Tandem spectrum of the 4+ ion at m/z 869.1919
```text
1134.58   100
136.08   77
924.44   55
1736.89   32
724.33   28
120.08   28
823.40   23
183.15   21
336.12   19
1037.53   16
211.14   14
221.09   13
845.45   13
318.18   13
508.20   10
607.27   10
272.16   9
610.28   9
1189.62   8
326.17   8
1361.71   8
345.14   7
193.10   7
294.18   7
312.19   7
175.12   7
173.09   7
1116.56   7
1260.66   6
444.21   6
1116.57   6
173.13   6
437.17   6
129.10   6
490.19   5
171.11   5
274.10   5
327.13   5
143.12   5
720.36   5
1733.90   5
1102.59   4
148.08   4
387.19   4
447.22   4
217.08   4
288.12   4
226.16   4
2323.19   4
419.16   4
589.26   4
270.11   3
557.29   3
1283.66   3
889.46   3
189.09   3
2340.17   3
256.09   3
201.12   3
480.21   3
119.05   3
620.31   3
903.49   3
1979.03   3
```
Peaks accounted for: 1134.58 -> y(9); 136.08 -> imm Y; 924.44 -> y(7); 724.33 -> y(5); 120.08 -> imm F; 823.40 -> y(6); 183.15 -> int PL-CO; 336.12 -> b(3); 1037.53 -> y(8); 211.14 -> int PL; 221.09 -> b(2); 318.18 -> y(2); 508.20 -> b(5); 607.27 -> b(6); 272.16 -> int TAV; 610.28 -> y(4); 326.17 -> int PLD; 345.14 -> int GDTA; 193.10 -> a(2); 294.18 -> int PLT-H2O; 312.19 -> int PLT; 175.12 -> y(1); 173.09 -> int TA; 1116.57 -> y(9)-H2O; 173.13 -> int LS-CO; 437.17 -> b(4); 490.19 -> b(5)-H2O; 171.11 -> int AV; 274.10 -> int GDT; 143.12 -> int AV-CO; 720.36 -> b(7); 387.19 -> int DTAV; 217.08 -> int DT; 288.12 -> int DTA; 226.16 -> int PK; 2323.19 -> y(19); 419.16 -> b(4)-H2O; 589.26 -> b(6)-H2O; 270.11 -> int DTA-H2O; 1283.66 -> y(22)++; 189.09 -> int ST; 2340.17 -> b(22); 256.09 -> int GDT-H2O; 201.12 -> int LS; 480.21 -> a(5); 620.31 -> int PLDFF; 1979.03 -> y(16)
ID: YGDTAVLSTATASKEPKPLDFFPLTVNYEE[Methyl]R [80%]; alternatively YGDTAVLSTATASKEPKPLDFFPLTVNYE[Methyl]ER [5%]
Source protein: Polyribonucleotide nucleotidyltransferase (pnp, P50849); Position in protein: 36-66; Organism: Bacillus subtilis; Neutral mass: 3472.738 Da

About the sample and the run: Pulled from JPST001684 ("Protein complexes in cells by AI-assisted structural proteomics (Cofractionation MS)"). The sample analysed here came from Bacillus subtilis subsp. subtilis str. 168. Sample conditions: strain: 168. Proteolytic enzyme: trypsin. Data acquired on Q Exactive.